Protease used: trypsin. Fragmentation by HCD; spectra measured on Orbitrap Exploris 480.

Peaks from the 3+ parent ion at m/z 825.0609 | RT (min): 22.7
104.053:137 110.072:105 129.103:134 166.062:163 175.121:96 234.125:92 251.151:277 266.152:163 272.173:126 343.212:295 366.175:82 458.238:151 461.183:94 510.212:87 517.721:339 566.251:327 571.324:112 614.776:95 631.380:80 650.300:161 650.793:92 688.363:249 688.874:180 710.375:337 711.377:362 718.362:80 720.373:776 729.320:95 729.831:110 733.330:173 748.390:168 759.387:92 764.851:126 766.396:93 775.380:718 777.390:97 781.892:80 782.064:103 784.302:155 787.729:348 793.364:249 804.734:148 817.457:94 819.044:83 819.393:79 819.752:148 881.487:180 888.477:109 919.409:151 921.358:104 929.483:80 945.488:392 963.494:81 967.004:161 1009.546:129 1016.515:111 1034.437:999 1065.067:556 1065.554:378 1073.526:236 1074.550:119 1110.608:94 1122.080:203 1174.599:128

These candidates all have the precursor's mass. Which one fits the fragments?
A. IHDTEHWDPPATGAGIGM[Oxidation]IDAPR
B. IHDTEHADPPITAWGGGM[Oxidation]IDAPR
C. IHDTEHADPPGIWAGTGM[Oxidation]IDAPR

The answer is A. Counting the matched b and y ions gives 24 for A, 11 for B and 11 for C.

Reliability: confident
Peak assignments:
| m/z | ion |
|---|---|
| 175.121 | y_1 |
| 272.173 | y_2 |
| 343.212 | y_3 |
| 458.238 | y_4 |
| 571.324 | y_5 |
| 718.362 | y_6 |
| 775.380 | y_7 |
| 888.477 | y_8 |
| 945.488 | y_9 |
| 1016.515 | y_10 |
| 1174.599 | y_12 |
| 720.373 | y_15 2+ |
| 251.151 | b_2 |
| 366.175 | b_3 |
| 733.330 | b_6 |
| 919.409 | b_7 |
| 1034.437 | b_8 |
| 517.721 | b_8 2+ |
| 566.251 | b_9 2+ |
| 614.776 | b_10 2+ |
| 650.300 | b_11 2+ |
| 729.320 | b_13 2+ |
| 764.851 | b_14 2+ |
| 793.364 | b_15 2+ |
| 881.487 | y_9-CH4SO |
| 1009.546 | y_11-CH4SO |
| 711.377 | y_15-H2O 2+ |
| 819.393 | p-NH3 3+ |
| 266.152 | internal-PPA |
| 104.053 | imm. M |
| 110.072 | imm. H |